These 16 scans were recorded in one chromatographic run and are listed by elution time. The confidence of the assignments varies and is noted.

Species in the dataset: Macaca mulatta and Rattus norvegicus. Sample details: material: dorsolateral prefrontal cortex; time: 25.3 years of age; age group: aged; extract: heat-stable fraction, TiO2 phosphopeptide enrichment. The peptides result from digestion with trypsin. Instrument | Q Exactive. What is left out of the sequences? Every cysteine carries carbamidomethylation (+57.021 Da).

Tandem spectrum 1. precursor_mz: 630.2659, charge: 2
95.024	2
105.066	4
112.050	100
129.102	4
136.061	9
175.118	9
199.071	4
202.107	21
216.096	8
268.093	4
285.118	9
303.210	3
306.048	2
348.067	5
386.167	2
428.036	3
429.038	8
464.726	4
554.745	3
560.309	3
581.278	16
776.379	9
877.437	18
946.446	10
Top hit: SQS[+79.9663]TSEQEKR
How sure: secure, 98%
Competing matches: n/a
Observed mass: 1258.517 Da
Annotation:
175.12	y1
199.07	b2-NH3
216.10	b2
285.12	b3-H3PO4
303.21	y2
386.17	b4-H3PO4
560.31	y4
581.28	precursor-H3PO4^2
776.38	y6
877.44	y7
946.45	y8-H3PO4

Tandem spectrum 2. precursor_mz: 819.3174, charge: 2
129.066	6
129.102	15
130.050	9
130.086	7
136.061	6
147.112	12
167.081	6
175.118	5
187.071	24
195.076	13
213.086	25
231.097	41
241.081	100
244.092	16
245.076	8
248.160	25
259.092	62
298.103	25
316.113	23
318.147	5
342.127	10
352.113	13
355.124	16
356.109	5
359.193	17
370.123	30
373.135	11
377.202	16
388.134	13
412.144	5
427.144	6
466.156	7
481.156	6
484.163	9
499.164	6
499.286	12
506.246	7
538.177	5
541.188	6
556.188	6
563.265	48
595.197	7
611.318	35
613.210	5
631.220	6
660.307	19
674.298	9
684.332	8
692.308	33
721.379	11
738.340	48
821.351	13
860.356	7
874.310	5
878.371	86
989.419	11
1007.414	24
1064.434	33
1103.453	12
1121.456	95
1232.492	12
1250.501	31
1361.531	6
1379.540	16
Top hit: EEEEGGEGEEGEETK
How sure: secure, 99%
Competing matches: n/a
Species: Macaca mulatta | Observed mass: 1636.620 Da
Annotation:
129.10	y1-H2O
130.09	y1-NH3
147.11	y1
187.07	int(EG)
231.10	a2
241.08	b2-H2O
244.09	int(EGG)
248.16	y2
259.09	b2
298.10	int(EEG-H2O)
316.11	int(EEG)
359.19	y3-H2O
370.12	b3-H2O
373.14	int(EEGG)
377.20	y3
388.13	b3
499.16	b4-H2O
506.25	y4
556.19	b5-H2O
563.27	y5
613.21	b6-H2O
631.22	b6
674.30	y6-H2O
692.31	y6
821.35	y7
860.36	y8-H2O
878.37	y8
1007.41	y9
1064.43	y10
1103.45	y11-H2O
1121.46	y11
1232.49	y12-H2O
1250.50	y12
1361.53	y13-H2O
1379.54	y13

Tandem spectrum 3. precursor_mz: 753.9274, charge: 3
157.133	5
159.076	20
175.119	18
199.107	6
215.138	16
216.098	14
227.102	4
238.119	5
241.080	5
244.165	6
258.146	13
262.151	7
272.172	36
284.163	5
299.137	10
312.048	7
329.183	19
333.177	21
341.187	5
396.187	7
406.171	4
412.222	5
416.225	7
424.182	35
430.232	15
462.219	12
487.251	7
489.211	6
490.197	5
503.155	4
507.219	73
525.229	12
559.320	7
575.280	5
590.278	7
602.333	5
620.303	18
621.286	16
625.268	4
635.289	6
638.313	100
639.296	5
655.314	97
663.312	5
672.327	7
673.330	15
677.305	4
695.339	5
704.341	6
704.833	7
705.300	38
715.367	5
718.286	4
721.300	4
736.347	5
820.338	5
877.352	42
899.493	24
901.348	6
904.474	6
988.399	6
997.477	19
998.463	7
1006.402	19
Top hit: TGVTSTS[+79.9663]DS[+79.9663]EEEGDDQEGEK
How sure: outside chance, 15%
Competing matches: TGVTS[+79.9663]TSDS[+79.9663]EEEGDDQEGEK, outside chance, 15%; TGVTS[+79.9663]TS[+79.9663]DSEEEGDDQEGEK, outside chance, 10%; TGVTST[+79.9663]SDS[+79.9663]EEEGDDQEGEK, outside chance, 10%; anything else, uncertain, 50%
Same sequence; the site is what is uncertain.
Observed mass: 2258.760 Da
Annotation (first sequence):
159.08	b2
258.15	b3
333.18	y3
462.22	y4
590.28	y5
705.30	y6
820.34	y7
877.35	y8
1006.40	y9

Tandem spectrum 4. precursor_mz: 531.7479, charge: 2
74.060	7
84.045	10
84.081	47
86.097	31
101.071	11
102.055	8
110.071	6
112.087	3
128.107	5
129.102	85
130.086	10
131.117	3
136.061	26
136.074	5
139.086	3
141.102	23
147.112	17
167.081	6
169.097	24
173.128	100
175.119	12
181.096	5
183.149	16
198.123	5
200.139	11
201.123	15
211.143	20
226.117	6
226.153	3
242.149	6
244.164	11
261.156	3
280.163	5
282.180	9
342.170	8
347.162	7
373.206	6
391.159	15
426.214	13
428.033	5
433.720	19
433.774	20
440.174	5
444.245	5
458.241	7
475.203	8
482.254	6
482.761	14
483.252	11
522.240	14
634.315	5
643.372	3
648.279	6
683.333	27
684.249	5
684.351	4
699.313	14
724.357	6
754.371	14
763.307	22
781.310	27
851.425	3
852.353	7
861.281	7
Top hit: LPAPSEGS[+79.9663]PK
How sure: favoured, 70%
Competing matches: LPAPS[+79.9663]EGSPK, outside chance, 25%
Same sequence; the site is what is uncertain.
Observed mass: 1061.481 Da
Annotation (first sequence):
84.05	E-H2O immonium
84.08	K-NH3 immonium
86.10	L/I immonium
102.06	E immonium
129.10	y1-H2O
130.09	y1-NH3
147.11	y1
183.15	a2
211.14	b2
226.15	y2-H2O
244.16	y2
282.18	b3
342.17	y7-H3PO4^2
391.16	y7^2
426.21	y9-H3PO4^2
475.20	y9^2
482.76	precursor-H3PO4^2
634.32	b7-H2O
683.33	y7-H3PO4
754.37	y8-H3PO4
763.31	y7-H2O
781.31	y7
851.43	y9-H3PO4
852.35	y8

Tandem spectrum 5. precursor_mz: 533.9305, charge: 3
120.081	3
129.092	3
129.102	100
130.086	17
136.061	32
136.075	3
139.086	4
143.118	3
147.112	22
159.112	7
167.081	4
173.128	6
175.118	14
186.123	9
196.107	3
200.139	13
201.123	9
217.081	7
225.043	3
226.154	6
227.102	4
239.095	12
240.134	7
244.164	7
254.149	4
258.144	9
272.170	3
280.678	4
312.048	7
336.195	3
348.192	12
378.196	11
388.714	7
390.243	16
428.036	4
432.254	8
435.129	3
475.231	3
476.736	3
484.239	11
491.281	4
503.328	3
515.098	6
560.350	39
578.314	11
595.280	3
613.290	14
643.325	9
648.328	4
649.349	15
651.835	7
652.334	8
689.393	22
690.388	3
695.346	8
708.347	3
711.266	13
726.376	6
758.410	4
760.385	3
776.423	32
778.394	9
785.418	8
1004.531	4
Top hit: AKS[+79.9663]TQDLSEGISRK
How sure: favoured, 75%
Competing matches: AKST[+79.9663]QDLSEGISRK, outside chance, 20%
Same sequence; the site is what is uncertain.
Observed mass: 1598.770 Da
Annotation (first sequence):
129.10	y1-H2O
130.09	y1-NH3
147.11	y1
200.14	b2
240.13	int(GIS-H2O)
258.14	int(GIS)
280.68	y5^2
336.20	y6-H2O^2
388.71	y7^2
390.24	y3
503.33	y4
560.35	y5
613.29	b6-H3PO4
651.84	y12-H3PO4^2
652.33	y12-H3PO4^2 iso1
689.39	y6
711.27	b6
726.38	b7-H3PO4
758.41	y7-H2O
776.42	y7
1004.53	y9

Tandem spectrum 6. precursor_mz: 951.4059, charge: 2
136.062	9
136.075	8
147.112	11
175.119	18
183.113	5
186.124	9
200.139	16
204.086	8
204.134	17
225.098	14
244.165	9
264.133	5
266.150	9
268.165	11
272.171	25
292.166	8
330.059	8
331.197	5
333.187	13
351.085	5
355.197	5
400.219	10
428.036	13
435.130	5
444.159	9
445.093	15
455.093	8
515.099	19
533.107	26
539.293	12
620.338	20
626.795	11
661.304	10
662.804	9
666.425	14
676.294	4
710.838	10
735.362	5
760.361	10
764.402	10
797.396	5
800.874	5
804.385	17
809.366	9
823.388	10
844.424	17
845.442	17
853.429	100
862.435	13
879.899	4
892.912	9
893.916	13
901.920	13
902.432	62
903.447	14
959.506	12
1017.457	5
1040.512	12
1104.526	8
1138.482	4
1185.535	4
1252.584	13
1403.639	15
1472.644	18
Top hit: VSVVS[+79.9663]PDHVS[+79.9663]DSTVSAR
How sure: probable, 90%
Competing matches: VS[+79.9663]VVSPDHVS[+79.9663]DSTVSAR, outside chance, 5%
Same sequence; the site is what is uncertain.
Observed mass: 1900.797 Da
Annotation (first sequence):
175.12	y1
268.17	b3-H2O
333.19	y3
620.34	y6
626.80	y12-H3PO4^2
735.36	y7
804.39	y8-H3PO4
809.37	y15-H3PO4^2
903.45	y9-H3PO4
1040.51	y10-H3PO4
1138.48	y10
1252.58	y12-H3PO4

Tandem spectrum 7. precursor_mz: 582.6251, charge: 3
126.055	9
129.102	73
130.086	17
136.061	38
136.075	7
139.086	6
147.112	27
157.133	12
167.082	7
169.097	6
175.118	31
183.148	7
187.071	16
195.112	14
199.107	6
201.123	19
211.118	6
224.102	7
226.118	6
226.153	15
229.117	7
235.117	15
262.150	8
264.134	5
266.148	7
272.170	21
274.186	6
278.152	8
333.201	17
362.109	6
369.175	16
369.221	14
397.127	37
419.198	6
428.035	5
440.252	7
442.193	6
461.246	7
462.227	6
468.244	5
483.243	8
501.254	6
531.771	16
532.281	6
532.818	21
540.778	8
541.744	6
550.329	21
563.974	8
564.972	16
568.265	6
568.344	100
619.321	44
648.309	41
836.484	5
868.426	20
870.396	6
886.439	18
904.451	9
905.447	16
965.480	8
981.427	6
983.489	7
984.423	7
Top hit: KPSVGVPPPTS[+79.9663]PSYPR
How sure: favoured, 80%
Competing matches: KPSVGVPPPT[+79.9663]SPSYPR, outside chance, 5%
Same sequence; the site is what is uncertain.
Species: Macaca mulatta | Observed mass: 1744.853 Da
Annotation (first sequence):
136.08	Y immonium
175.12	y1
226.15	b2
272.17	y2
333.20	b7^2
540.78	y10-H3PO4^2
550.33	b6-H2O
568.34	b6
619.32	y5
886.44	y8-H3PO4
983.49	y9-H3PO4
984.42	y8

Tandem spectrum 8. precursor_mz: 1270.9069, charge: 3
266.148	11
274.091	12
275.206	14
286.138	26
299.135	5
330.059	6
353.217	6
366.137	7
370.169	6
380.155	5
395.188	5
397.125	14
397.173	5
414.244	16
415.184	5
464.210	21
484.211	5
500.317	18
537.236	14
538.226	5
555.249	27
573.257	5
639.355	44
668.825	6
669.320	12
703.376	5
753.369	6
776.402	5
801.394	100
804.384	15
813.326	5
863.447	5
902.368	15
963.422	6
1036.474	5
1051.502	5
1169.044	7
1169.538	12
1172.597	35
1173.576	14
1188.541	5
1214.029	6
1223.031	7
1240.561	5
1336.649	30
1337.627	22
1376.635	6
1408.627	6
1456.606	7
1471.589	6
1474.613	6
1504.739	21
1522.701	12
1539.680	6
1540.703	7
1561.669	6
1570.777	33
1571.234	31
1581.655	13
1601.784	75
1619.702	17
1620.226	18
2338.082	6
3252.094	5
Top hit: AGQGTSAPPEAS[+79.9663]PTAAPESSTSFPPAPTSGMSHPQPAAR
How sure: favoured, 80%
Competing matches: AGQGTSAPPEASPT[+79.9663]AAPESSTSFPPAPTSGMSHPQPAAR, outside chance, 5%
Same sequence; the site is what is uncertain.
Species: Macaca mulatta | Observed mass: 3809.699 Da
Annotation (first sequence):
266.15	int(APP)
286.14	int(PTS)
395.19	int(APPE)
414.24	y4
484.21	b6-H2O
555.25	b7-H2O
573.26	b7
639.36	y6
668.83	y13^2
776.40	y7
801.39	y16^2
863.45	y8
1036.47	b12-H3PO4
1051.50	y10
1169.04	y23^2
1169.54	y23^2 iso1
1336.65	y13
1376.64	b16-H3PO4
1456.61	b16-H2O
1474.61	b16
1504.74	y15
1522.70	y30^2
1571.23	y31^2
1601.78	y16
1619.70	y32^2

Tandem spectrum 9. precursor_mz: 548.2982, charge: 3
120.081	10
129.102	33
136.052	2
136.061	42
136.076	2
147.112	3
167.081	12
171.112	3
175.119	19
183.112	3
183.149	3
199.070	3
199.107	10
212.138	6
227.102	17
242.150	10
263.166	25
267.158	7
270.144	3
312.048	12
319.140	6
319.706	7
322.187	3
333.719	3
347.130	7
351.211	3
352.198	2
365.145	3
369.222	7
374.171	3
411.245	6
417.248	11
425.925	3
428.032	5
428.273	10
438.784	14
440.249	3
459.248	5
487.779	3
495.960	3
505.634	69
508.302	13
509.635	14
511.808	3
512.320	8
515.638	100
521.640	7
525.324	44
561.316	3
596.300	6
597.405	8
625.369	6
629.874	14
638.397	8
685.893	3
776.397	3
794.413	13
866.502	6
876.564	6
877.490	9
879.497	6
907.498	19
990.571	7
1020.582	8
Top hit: S[+79.9663]SLPRPSSILPPRR
How sure: favoured, 65%
Competing matches: SS[+79.9663]LPRPSSILPPRR, outside chance, 30%
Same sequence; the site is what is uncertain.
Observed mass: 1641.873 Da
Annotation (first sequence):
175.12	y1
263.17	y4^2
270.14	b3-H3PO4
319.71	y5^2
351.21	int(PRP)
411.25	y3-NH3
425.93	y11^3
428.27	y3
508.30	y4-NH3
511.81	y9^2
515.64	precursor-H3PO4^3
525.32	y4
629.87	y11-NH3^2
685.89	b13-H3PO4^2
794.41	b8-H3PO4
907.50	b9-H3PO4
1020.58	b10-H3PO4

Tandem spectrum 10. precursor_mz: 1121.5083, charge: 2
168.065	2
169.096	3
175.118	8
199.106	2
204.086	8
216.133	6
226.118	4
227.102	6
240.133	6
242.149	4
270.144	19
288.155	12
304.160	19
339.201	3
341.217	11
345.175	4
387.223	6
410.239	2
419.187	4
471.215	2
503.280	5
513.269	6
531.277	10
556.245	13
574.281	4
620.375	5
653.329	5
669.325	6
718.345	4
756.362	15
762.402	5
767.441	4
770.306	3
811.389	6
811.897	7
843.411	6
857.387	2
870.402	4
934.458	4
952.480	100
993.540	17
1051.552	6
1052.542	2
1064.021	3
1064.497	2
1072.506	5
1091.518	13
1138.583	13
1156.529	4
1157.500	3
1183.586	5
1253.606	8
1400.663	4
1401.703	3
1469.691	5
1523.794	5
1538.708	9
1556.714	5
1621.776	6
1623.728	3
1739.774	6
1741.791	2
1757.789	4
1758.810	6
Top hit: SSIVSNSS[+79.9663]FDSVPVSLHDER
How sure: favoured, 80%
Competing matches: SSIVSNS[+79.9663]SFDSVPVSLHDER, outside chance, 20%
Same sequence; the site is what is uncertain.
Observed mass: 2241.002 Da
Annotation (first sequence):
175.12	y1
270.14	b3-H2O
288.16	b3
304.16	y2
387.22	b4
419.19	y3
556.25	y4
669.33	y5
756.36	y6
952.48	y8
1051.55	y9
1072.51	precursor-H3PO4^2
1138.58	y10
1253.61	y11
1469.69	y13-H3PO4
1757.79	y16-H3PO4

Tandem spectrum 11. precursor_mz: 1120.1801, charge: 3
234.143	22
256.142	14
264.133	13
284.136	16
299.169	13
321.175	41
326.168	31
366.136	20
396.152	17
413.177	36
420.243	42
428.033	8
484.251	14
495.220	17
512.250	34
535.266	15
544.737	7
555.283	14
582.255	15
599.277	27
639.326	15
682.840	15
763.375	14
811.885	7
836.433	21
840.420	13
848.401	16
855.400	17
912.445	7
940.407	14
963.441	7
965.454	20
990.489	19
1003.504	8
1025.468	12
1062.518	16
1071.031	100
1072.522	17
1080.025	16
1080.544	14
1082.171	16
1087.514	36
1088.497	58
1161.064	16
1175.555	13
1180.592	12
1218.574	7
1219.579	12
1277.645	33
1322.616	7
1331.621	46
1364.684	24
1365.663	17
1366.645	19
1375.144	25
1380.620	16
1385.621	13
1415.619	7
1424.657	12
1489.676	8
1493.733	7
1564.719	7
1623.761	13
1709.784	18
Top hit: WPEVSPEDTQS[+79.9663]LSLSEESPSKETSLDVSSK
How sure: uncertain, 40%
Competing matches: WPEVSPEDTQSLS[+79.9663]LSEESPSKETSLDVSSK, outside chance, 35%; WPEVSPEDT[+79.9663]QSLSLSEESPSKETSLDVSSK, outside chance, 20%
Same sequence; the site is what is uncertain.
Observed mass: 3357.518 Da
Annotation (first sequence):
234.14	y2
256.14	a2
284.14	b2
321.18	y3
326.17	int(PEV)
413.18	b3
420.24	y4
484.25	a4
512.25	b4
535.27	y5
599.28	b5
639.33	y12^2
682.84	y13^2
811.89	y15^2
836.43	y8
855.40	y16^2
940.41	b8
965.45	y9
1003.50	y19-NH3^2
1087.51	precursor-H3PO4^3
1161.06	y22-H3PO4^2
1180.59	y11
1218.57	y23-H3PO4^2
1277.65	y12
1331.62	y25-H3PO4^2
1364.68	y13
1375.14	y26-H3PO4^2
1380.62	y25^2
1415.62	y26-NH3^2
1424.66	y27-H3PO4^2
1493.73	y14
1709.78	y16

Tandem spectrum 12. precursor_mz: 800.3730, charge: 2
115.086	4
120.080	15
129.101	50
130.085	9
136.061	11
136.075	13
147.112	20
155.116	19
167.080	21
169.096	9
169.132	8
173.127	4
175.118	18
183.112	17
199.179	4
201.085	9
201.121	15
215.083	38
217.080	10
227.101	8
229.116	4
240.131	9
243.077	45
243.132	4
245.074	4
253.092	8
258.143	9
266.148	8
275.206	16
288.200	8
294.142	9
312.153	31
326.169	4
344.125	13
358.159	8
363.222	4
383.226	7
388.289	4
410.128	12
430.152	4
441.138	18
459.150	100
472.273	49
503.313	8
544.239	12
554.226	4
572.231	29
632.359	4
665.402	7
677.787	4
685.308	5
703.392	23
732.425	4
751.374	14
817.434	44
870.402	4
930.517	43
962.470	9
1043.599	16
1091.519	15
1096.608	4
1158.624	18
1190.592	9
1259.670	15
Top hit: [+42.0106]-S[+79.9663]MTDLLNAEDIKK
How sure: probable, 95%
Competing matches: n/a
Observed mass: 1598.731 Da
Annotation:
129.10	y1-H2O
130.09	y1-NH3
147.11	y1
201.09	int(AE)
201.12	int(DL-CO)
217.08	int(TD)
229.12	int(DL)
243.08	b2-H3PO4
245.07	int(ED)
275.21	y2
344.13	b3-H3PO4
358.16	int(EDI)
388.29	y3
430.15	int(NAED)
459.15	b4-H3PO4
503.31	y4
572.23	b5-H3PO4
632.36	y5
703.39	y6
751.37	precursor-H3PO4^2
817.43	y7
870.40	b8-H3PO4
930.52	y8
1043.60	y9
1158.62	y10
1259.67	y11

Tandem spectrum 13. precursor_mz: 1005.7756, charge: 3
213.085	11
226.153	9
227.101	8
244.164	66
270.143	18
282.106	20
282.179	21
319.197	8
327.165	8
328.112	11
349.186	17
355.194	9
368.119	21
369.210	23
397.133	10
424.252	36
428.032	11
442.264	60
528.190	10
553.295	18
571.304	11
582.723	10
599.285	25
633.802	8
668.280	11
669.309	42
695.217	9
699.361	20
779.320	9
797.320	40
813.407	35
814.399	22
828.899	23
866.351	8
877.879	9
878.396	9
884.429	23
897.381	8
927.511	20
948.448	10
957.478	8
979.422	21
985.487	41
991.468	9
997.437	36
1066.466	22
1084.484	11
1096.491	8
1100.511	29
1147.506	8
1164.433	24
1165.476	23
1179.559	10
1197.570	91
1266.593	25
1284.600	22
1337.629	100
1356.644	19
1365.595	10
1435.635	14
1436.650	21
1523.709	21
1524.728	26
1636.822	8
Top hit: SLS[+79.9663]PDDAESLSVLSVAS[+79.9663]PDTANQEPTPK
How sure: favoured, 70%
Competing matches: S[+79.9663]LSPDDAESLSVLSVAS[+79.9663]PDTANQEPTPK, outside chance, 20%
Same sequence; the site is what is uncertain.
Observed mass: 3014.305 Da
Annotation (first sequence):
213.09	int(PD)
226.15	y2-H2O
227.10	int(EP)
244.16	y2
270.14	b3-H3PO4
328.11	int(PDD)
368.12	b3
424.25	y4-H2O
442.26	y4
528.19	int(PDDAE)
553.30	y5-H2O
571.30	y5
599.29	y11^2
633.80	y12-H3PO4^2
668.28	b7-H3PO4
669.31	y13-H3PO4^2
695.22	b6
699.36	y6
797.32	b8-H3PO4
813.41	y7
985.49	y9
997.44	b10-H3PO4
1084.48	b11-H3PO4
1100.51	y10
1164.43	b11-H2O
1179.56	y11-H2O
1197.57	y11
1266.59	y12-H3PO4
1337.63	y13-H3PO4
1523.71	y15-H3PO4
1636.82	y16-H3PO4

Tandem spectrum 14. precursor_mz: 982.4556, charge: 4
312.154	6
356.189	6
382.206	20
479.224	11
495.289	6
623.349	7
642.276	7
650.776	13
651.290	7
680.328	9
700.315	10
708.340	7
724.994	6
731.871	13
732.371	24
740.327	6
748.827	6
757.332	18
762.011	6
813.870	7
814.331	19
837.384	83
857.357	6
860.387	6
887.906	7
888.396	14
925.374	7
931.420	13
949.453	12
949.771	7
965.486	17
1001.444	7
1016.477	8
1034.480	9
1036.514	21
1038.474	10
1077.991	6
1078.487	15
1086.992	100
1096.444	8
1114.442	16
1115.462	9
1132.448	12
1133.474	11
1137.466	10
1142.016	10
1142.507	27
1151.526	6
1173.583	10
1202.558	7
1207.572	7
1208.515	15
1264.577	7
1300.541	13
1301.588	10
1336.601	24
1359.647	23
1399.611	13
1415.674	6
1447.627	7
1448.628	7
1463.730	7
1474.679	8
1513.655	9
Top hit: SPS[+79.9663]PTVHASSTPAVNIQPDVSGGWDWHAKPGGFGMGSK
How sure: uncertain, 50%
Competing matches: S[+79.9663]PSPTVHASSTPAVNIQPDVSGGWDWHAKPGGFGMGSK, outside chance, 15%; SPSPTVHAS[+79.9663]STPAVNIQPDVSGGWDWHAKPGGFGMGSK, outside chance, 10%; SPSPT[+79.9663]VHASSTPAVNIQPDVSGGWDWHAKPGGFGMGSK, outside chance, 10%; anything else, outside chance, 15%
Same sequence; the site is what is uncertain.
Observed mass: 3925.793 Da
Annotation (first sequence):
312.15	int(PDV)
356.19	int(NIQ)
382.21	int(PAVN)
479.22	y5
495.29	int(PAVNI)
623.35	int(PAVNIQ)
650.78	b13^2
680.33	y13^2
700.32	b14^2
708.34	b15-H3PO4^2
724.99	y21^3
740.33	y8
748.83	b15-NH3^2
757.33	b15^2
813.87	b16^2
837.38	y9
857.36	b8
887.91	y17^2
931.42	y18^2
965.49	y10
1034.48	b11-H3PO4
1036.51	y11
1038.47	y20^2
1077.99	y21-H2O^2
1078.49	y21-NH3^2
1086.99	y21^2
1114.44	b11-H2O
1132.45	b11
1142.02	y22-H2O^2
1142.51	y22-NH3^2
1173.58	y12
1202.56	b13-H3PO4
1207.57	y23^2
1264.58	y24^2
1300.54	b13
1359.65	y13
1399.61	b14
1415.67	b15-H3PO4
1474.68	y14
1513.66	b15

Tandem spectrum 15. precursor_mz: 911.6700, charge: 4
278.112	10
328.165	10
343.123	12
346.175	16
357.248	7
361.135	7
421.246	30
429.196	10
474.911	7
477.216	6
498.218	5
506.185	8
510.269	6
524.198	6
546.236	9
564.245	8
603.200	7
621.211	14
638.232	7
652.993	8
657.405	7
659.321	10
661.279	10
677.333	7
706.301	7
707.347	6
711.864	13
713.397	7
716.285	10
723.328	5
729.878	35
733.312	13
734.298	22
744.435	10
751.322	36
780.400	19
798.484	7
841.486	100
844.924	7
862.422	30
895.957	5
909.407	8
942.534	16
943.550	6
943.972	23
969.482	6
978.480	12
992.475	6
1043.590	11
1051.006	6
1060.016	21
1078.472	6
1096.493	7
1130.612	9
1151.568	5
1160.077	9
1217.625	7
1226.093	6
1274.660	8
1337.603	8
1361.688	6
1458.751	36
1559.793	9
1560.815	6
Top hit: SGSEYNLPTFMSLYS[+79.9663]PTETPSGSSTTPSSGRPLK
How sure: secure, 99%
Competing matches: n/a
Observed mass: 3642.651 Da
Annotation:
278.11	int(YN)
328.17	int(PTF-H2O)
343.12	b4-H2O
346.18	int(PTF)
357.25	y3
361.14	b4
421.25	y8^2
429.20	int(PTET)
477.22	int(PTFM)
506.19	b5-H2O
524.20	b5
564.25	int(PTFMS)
621.21	b6-NH3
638.23	b6
657.41	y6
677.33	int(PTFMSL)
723.33	a7
729.88	y15^2
733.31	b7-H2O
734.30	b7-NH3
744.44	y7
751.32	b7
780.40	y16^2
841.49	y8
844.92	y17^2
942.53	y9
943.97	y19^2
978.48	y20-H3PO4^2
1043.59	y10
1060.02	y21-H3PO4^2
1078.47	b10-H2O
1096.49	b10
1130.61	y11
1160.08	y23-H3PO4^2
1274.66	y13
1361.69	y14
1458.75	y15
1559.79	y16

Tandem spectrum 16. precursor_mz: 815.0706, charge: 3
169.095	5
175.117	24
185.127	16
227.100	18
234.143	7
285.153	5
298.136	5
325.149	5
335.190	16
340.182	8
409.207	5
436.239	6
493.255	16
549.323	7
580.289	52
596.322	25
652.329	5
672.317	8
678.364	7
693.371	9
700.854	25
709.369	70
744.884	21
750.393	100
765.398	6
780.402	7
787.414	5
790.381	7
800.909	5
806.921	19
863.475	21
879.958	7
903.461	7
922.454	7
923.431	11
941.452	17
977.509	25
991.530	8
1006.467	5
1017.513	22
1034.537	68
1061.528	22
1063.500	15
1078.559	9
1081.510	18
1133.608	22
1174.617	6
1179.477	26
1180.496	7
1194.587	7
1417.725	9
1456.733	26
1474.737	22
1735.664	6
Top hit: ALGSDLDSS[+79.9663]LASLVGNLGISGTTSK
How sure: uncertain, 40%
Competing matches: ALGSDLDS[+79.9663]SLASLVGNLGISGTTSK, uncertain, 40%; ALGSDLDSSLAS[+79.9663]LVGNLGISGTTSK, outside chance, 10%; ALGS[+79.9663]DLDSSLASLVGNLGISGTTSK, outside chance, 5%
Same sequence; the site is what is uncertain.
Species: Macaca mulatta | Observed mass: 2442.190 Da
Annotation (first sequence):
185.13	b2
234.14	y2
285.15	int(GNL)
335.19	y3
436.24	y4
493.26	y5
580.29	y6
672.32	b7
693.37	y7
750.39	y8
863.48	y9
941.45	b10-H3PO4
977.51	y10
1017.51	y11-NH3
1034.54	y11
1133.61	y12
1179.48	b12-H2O